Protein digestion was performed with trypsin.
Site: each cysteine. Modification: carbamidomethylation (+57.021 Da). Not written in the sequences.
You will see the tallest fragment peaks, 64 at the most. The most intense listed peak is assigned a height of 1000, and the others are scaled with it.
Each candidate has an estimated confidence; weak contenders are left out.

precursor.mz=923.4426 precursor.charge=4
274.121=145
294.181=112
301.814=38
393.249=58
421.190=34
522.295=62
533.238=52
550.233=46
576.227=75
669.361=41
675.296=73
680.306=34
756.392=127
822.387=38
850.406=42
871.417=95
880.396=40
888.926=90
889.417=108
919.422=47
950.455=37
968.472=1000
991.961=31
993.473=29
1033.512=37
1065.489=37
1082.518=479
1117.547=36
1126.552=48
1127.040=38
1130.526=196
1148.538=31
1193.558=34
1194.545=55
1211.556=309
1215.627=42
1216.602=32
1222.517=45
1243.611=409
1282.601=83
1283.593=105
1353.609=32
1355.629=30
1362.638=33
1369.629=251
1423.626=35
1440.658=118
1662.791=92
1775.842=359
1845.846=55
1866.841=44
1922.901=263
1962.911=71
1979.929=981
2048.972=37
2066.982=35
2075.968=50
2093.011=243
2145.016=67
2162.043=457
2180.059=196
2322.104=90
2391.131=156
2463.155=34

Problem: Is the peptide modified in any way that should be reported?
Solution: No.

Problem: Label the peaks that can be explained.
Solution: b(2)+ = 274.121 | y(2)+ = 294.181 | y(3)+ = 393.249 | b(3)+ = 421.190 | y(4)+ = 522.295 | PTGYN internal = 533.238 | b(4)+ = 550.233 | PDSFE internal = 576.227 | y(5)+ = 669.361 | PDSFEV internal = 675.296 | PTGYNF internal = 680.306 | y(6)+ = 756.392 | b(14)-H2O++ = 822.387 | y(7)+ = 871.417 | b(7)+ = 880.396 | y(8)-H2O+ = 950.455 | y(8)+ = 968.472 | b(8)+ = 993.473 | y(9)-NH3+ = 1065.489 | y(9)+ = 1082.518 | b(20)-NH3++ = 1117.547 | b(9)+ = 1130.526 | y(10)-H2O+ = 1193.558 | y(10)-NH3+ = 1194.545 | y(10)+ = 1211.556 | b(10)+ = 1243.611 | y(11)+ = 1282.601 | y(11)+ iso1 = 1283.593 | y(12)+ = 1369.629 | y(13)-NH3+ = 1423.626 | y(13)+ = 1440.658 | b(15)+ = 1775.842 | b(16)+ = 1922.901 | b(17)-NH3+ = 1962.911 | b(17)+ = 1979.929 | b(18)-NH3+ = 2075.968 | b(18)+ = 2093.011 | b(19)-H2O+ = 2162.043 | b(19)+ = 2180.059 | b(21)+ = 2322.104 | b(22)-H2O+ = 2391.131 | b(23)-NH3+ = 2463.155

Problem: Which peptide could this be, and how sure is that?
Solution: LCFESDKIHIPTGYNFGLSAASAENPDSFEVFK
Confidence: 0.99